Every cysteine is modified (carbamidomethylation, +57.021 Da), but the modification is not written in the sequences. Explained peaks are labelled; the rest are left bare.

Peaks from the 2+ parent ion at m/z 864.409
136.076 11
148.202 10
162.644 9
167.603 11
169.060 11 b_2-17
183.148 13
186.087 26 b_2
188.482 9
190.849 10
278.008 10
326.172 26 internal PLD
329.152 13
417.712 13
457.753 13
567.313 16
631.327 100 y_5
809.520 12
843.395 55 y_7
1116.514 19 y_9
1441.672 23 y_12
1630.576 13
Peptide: GQTPLDLCPDPNLCK
Match probability: 90%
Mods: only the fixed ones
Molecular formula: C72H118N20O25S2
Calculated monoisotopic mass: 1726.8018 Da

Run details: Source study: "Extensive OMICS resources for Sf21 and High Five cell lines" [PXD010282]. Species listed for the study: Spodoptera frugiperda and Trichoplusia ni. Sample details: strain: High Five; material: cells; extract: tryptic peptides, high pH reversed-phase prefractionated; method: MaxQuant Andromeda peak list, HCD FTMS. Protease: trypsin. The software merged each recognised isotope cluster into one peak at charge 1.